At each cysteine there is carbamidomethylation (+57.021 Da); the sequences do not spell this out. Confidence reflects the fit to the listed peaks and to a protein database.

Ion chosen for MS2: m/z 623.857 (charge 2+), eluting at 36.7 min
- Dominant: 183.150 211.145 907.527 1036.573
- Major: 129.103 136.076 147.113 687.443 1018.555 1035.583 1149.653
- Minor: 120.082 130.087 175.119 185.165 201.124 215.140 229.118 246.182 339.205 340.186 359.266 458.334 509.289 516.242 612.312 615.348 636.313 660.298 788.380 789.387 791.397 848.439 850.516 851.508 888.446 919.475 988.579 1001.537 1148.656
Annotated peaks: a2 at 183.150 | y9 at 1036.573 | b2 at 211.145 | y8 at 907.527 | y1-18 at 129.103 | y1 at 147.113 | y9-18 at 1018.555 | Y immonium at 136.076 | y10 at 1149.653 | y6 at 687.443 | y2 at 246.182 | y3 at 359.266 | b7 at 789.387 | b8 at 888.446 | y7 at 850.516 | b3 at 340.186 | y1-17 at 130.087 | y4 at 458.334 | b9 at 1001.537 | p-17^2+ at 615.348
Candidates, best first:
  PLQ[Deamidated]GYTQVLVK	0.99
PTMs: deamidation on Q3; Elemental formula: C58H95N13O17; Monoisotopic mass: 1245.6969 Da; Bond coverage: 9 of 10; Protein: V-set and immunoglobulin domain-containing protein 4 (VSIG4, Q9Y279); Location: 45-55; Neutral mass: 1245.699 Da

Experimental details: This one is from Homo sapiens. Fragmentation used: HCD.